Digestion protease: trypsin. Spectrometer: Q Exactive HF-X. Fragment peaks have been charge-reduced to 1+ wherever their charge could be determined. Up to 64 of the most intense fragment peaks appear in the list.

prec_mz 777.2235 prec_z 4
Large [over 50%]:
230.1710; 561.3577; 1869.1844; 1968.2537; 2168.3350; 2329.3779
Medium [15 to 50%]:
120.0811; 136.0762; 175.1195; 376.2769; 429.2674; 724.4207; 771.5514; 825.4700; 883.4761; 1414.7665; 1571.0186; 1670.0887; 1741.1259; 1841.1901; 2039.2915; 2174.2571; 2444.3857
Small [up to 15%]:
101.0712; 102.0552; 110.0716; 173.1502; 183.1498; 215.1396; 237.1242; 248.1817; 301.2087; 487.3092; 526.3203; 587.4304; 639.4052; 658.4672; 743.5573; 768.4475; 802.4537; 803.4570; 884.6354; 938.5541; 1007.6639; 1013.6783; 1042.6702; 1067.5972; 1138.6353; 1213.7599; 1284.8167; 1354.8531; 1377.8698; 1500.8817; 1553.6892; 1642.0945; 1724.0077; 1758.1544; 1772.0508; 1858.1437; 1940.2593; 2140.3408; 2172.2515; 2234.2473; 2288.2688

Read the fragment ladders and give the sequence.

The 4+ precursor at m/z 777.2235 corresponds to a neutral mass of 3104.865 Da.

From the C-terminus, the y series, with water plus one proton (19.018) as its origin:
y1 376.2769: +357.2591 = K(+229.16)
y3 561.3577: +185.0808 = a gap (could be A + N, or G + Q, in either order)
y4 724.4207: +163.0630 = Y
y5 825.4700: +101.0493 = T
y6 938.5541: +113.0841 = L/I
y7 1067.5972: +129.0431 = E
y8 1138.6353: +71.0381 = A
Interval from the last y ion to the full peptide (MH+): 1967.24 = an open gap

In the b series, reading runs from the N-terminus and begins at a proton (1.007):
b1 587.4304: +586.4231 = K(+229.16) with the terminal +229.16
b2 658.4672: +71.0368 = A
b3 771.5514: +113.0842 = L/I
b4 884.6354: +113.0840 = L/I
b5 1013.6783: +129.0429 = E
b7 1213.7599: +200.0816 = a gap (could be A + E, in either order)
b8 1571.0186: +357.2587 = K(+229.16)
b9 1670.0887: +99.0701 = V
b10 1741.1259: +71.0372 = A
b11 1869.1844: +128.0585 = Q
b12 1968.2537: +99.0693 = V
b13 2039.2915: +71.0378 = A
b14 2168.3350: +129.0435 = E

What the steps support is (tmt)-K(tmt)ALLE<200.0816>K(tmt)VAQVAELTY<185.0808>K(tmt); they leave the rest open. Read L as L or I.

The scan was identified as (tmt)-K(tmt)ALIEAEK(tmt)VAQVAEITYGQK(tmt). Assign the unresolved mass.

200.0816 = AE (calculated 200.080)
185.0808 = GQ (calculated 185.080)
Calculated mass 3104.862 Da; observed 3104.865 Da.

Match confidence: 99%
Peaks accounted for:
101.0712: imm. Q
102.0552: imm. E
136.0762: imm. Y
215.1396: int(IT)
230.1710: cleaved tag
376.2769: y1
487.3092: y2-NH3
561.3577: y3
587.4304: b1
658.4672: b2
724.4207: y4
743.5573: a3
771.5514: b3
825.4700: y5
884.6354: b4
938.5541: y6
1013.6783: b5
1067.5972: y7
1138.6353: y8
1213.7599: b7
1571.0186: b8
1642.0945: a9
1670.0887: b9
1741.1259: b10
1841.1901: a11
1869.1844: b11
1940.2593: a12
1968.2537: b12
2039.2915: b13
2140.3408: a14
2168.3350: b14